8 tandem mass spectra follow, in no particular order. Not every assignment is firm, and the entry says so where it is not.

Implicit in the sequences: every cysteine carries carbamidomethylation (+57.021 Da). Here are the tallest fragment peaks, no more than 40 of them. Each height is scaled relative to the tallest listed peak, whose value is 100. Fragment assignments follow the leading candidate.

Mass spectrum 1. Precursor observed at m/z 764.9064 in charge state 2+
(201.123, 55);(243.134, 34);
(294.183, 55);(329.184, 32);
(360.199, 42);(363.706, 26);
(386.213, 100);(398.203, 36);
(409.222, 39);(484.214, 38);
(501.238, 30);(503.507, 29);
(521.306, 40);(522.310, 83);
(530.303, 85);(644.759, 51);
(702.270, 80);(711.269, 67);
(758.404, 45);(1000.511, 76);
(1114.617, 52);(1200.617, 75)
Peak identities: 360.199 is y3 +GQR, 530.303 is y5 +GI, 758.404 is y7 +DI, 1000.511 is y9 +NQ, 1200.617 is y11 +SL, 201.123 is b2 +SI, 329.184 is b3 +Q, 398.203 is b4-H2O
Candidate: SIQSLNQDIGIGQR
How sure: 90%
Formula: C63H109N21O23; Share of listed intensity explained: 38%; Cleavages seen: 6 of 13

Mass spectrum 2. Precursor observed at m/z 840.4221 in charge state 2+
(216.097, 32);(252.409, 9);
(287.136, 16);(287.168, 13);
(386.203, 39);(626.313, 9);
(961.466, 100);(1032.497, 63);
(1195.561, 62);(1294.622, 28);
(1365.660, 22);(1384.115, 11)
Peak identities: 961.466 is y9, 1032.497 is y10 +A, 1195.561 is y11 +Y, 1294.622 is y12 +V, 1365.660 is y13 +A, 216.097 is b3 +SGA, 386.203 is b5 +VA
Candidate: SGAVAVYAPLEGGFEGR
How sure: 90%
Formula: C75H114N20O24; Share of listed intensity explained: 86%; Cleavages seen: 6 of 16

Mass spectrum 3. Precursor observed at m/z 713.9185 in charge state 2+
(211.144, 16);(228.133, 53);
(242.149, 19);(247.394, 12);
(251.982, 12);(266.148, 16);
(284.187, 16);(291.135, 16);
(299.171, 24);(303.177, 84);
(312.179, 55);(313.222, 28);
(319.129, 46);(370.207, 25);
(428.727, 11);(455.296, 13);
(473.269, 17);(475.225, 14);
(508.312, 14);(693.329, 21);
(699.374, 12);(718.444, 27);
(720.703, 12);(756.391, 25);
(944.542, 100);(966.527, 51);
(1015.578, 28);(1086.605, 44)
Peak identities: 508.312 is y4, 718.444 is y6 +PL, 944.542 is y8 +PE, 1015.578 is y9 +A, 1086.605 is y10 +A, 228.133 is b3 +GLG, 242.149 is internal GIA
Candidate: GLGIAAPEPLYVVK
How sure: 90%
Formula: C68H111N15O18; Share of listed intensity explained: 35%; Cleavages seen: 6 of 13

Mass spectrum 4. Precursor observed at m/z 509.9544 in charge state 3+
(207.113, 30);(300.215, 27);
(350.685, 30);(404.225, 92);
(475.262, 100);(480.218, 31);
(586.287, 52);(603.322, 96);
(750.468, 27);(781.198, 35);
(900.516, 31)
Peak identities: 404.225 is y4, 475.262 is y5 +A, 603.322 is y6 +Q, 900.516 is y9 +ALI, 586.287 is y6-NH3
Candidate: TVDQAIALIQAGATR
How sure: 90%
Formula: C65H114N20O22; Share of listed intensity explained: 67%; Cleavages seen: 4 of 14

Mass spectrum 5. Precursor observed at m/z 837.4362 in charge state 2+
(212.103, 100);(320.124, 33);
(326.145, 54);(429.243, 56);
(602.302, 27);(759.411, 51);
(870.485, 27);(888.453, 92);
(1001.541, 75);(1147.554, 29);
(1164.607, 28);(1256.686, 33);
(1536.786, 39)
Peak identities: 759.411 is y6, 888.453 is y7 +E, 1001.541 is y8 +I, 1164.607 is y9 +Y, 429.243 is y3-NH3, 212.103 is internal PN, 326.145 is internal PNN
Candidate: IAPNNYIEAQNWLK
How sure: 60%
Lower-ranked matches: LAPNNYIEAQNWLK, probability 30%

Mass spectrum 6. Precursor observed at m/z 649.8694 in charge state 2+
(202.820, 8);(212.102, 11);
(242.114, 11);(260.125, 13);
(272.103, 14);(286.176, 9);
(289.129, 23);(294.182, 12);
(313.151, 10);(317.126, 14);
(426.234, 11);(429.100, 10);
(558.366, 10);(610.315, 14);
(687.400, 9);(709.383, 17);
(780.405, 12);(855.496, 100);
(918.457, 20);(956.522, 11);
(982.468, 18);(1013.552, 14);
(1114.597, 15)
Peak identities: 558.366 is y6, 687.400 is y7 +E, 855.496 is y9 +PA, 1013.552 is y11 +GT, 1114.597 is y12 +T, 286.176 is b3 +LAT, 426.234 is b5-H2O, 242.114 is internal TGT-H2O, 260.125 is internal TGT
Candidate: LATGTPAEGLAAVK
How sure: 90%
Formula: C57H99N15O19; Share of listed intensity explained: 50%; Cleavages seen: 5 of 13

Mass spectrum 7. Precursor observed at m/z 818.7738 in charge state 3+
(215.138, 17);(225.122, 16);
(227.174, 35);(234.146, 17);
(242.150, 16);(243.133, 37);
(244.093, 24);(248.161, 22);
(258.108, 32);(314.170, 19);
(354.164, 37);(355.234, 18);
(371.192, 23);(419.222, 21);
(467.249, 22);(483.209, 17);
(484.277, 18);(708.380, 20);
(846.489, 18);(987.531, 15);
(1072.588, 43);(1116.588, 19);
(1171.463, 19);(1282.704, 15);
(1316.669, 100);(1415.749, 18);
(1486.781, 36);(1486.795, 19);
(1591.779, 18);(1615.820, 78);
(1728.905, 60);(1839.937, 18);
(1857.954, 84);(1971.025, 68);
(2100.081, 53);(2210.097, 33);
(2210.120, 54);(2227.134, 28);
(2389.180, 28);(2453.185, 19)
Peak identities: 234.146 is y2 +SK, 419.222 is y4 +AN, 1116.588 is y10, 1316.669 is y12 +AE, 1415.749 is y13 +V, 708.380 is y13++, 1486.781 is y14 +A, 1615.820 is y15 +E, 1728.905 is y16 +L, 1857.954 is y17 +E, 1971.025 is y18 +L, 2100.081 is y19 +E, 227.174 is b2 +LL, 355.234 is b3 +Q, 484.277 is b4 +E, 1839.937 is y17-H2O, 2210.120 is y20-H2O, 467.249 is b4-NH3, 215.138 is internal EL-CO, 225.122 is internal EL-H2O, 242.150 is internal LQ, 243.133 is internal EL, 258.108 is internal QE, 314.170 is internal LEA, 371.192 is internal LQE
Candidate: LLQELELEAVAEELREGIANSK
How sure: 99%
Formula: C106H180N28O38; Share of listed intensity explained: 72%; Cleavages seen: 12 of 21

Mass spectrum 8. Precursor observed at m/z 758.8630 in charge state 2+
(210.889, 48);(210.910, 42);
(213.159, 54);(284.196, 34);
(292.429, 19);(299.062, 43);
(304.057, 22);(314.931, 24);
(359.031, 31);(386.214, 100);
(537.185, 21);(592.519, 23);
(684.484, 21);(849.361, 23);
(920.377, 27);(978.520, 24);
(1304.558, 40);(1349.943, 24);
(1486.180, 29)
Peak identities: 849.361 is y7, 920.377 is y8 +A, 1304.558 is y12, 213.159 is b2 +IV, 284.196 is b3 +A
Candidate: IVAANQADCEAAQR
How sure: 90%
Formula: C60H101N21O23S; Share of listed intensity explained: 27%; Cleavages seen: 4 of 13

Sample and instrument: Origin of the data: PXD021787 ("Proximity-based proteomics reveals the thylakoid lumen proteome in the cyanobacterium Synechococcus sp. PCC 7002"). Species in the dataset: Synechococcus sp. and Picosynechococcus sp. PCC 7002. Protein digestion was performed with trypsin. Mass spectrometer used: Q Exactive HF-X. Multiply charged fragments may be listed at their singly charged m/z, since the data were charge-deconvoluted.